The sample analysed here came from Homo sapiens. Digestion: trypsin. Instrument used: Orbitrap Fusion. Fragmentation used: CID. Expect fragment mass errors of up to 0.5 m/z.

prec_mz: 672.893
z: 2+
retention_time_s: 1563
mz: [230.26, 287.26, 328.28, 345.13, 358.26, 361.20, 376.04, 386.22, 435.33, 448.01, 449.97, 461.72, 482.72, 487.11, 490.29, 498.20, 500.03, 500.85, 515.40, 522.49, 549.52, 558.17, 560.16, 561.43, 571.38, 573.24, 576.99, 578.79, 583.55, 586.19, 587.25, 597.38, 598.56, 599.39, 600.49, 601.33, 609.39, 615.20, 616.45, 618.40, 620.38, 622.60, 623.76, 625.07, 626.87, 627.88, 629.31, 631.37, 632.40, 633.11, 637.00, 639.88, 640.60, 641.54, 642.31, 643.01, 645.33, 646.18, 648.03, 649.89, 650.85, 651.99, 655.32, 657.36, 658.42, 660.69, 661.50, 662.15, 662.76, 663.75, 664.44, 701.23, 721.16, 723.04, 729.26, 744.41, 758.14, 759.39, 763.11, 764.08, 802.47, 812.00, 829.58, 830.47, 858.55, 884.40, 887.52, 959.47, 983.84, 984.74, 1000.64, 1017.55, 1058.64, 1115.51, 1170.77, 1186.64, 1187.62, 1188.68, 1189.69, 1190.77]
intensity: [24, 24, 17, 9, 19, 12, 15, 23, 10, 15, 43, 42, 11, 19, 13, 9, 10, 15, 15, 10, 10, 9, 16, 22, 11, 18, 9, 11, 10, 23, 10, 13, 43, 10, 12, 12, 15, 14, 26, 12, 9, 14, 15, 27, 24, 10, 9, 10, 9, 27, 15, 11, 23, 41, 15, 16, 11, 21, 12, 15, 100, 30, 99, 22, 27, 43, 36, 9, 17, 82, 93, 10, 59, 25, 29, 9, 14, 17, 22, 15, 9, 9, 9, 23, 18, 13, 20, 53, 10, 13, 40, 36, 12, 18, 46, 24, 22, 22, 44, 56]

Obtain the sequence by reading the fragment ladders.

Precursor m/z 672.893 at 2+ works out to 1343.771 Da neutral mass.

y series, C-terminal residue first, counted from water plus a proton (19.018):
y? 515.40: +496.38 = a gap of unknown composition
y? 616.45: +101.05 = T
y? 744.41: +127.96 = Q
y? 858.55: +114.14 = N
y? 959.47: +100.92 = T
y? 1058.64: +99.17 = V
Step from the last y ion to MH+: 286.14 = G with the terminal +229.16

b ladder as read from the N-terminus, with a proton (1.007) as the base:
b1 287.26: +286.25 = G with the terminal +229.16
b2 386.22: +98.96 = V
b4 601.33: +215.11 = perhaps N + T, or Q + S (order unknown)
b6 830.47: +229.14 = perhaps D + N, or Q + T (order unknown)
b7 887.52: +57.05 = G
b8 1000.64: +113.12 = L/I
b? 1170.77: +170.13 = perhaps A + V, or G + L/I (order unknown)
MH+ less water exceeds the last b ion by 156.00, corresponding to R

That gives (tmt)-GVTNQTGL{170.13}R; these steps do not settle the rest. Read L as L or I.

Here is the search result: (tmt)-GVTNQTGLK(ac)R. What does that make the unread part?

170.13: K(ac), 170.106 by calculation
Calculated mass 1343.772 Da; observed 1343.771 Da.

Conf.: near certain
Ion assignments: [(663.75, "parent-H2O^2+"), (959.47, "y8"), (1170.77, "b9"), (1000.64, "b8"), (616.45, "y5"), (287.26, "b1"), (830.47, "b6"), (386.22, "b2"), (887.52, "b7"), (358.26, "a2"), (858.55, "y7"), (328.28, "y2-NH3"), (515.40, "y4"), (1058.64, "y9"), (601.33, "b4"), (744.41, "y6")]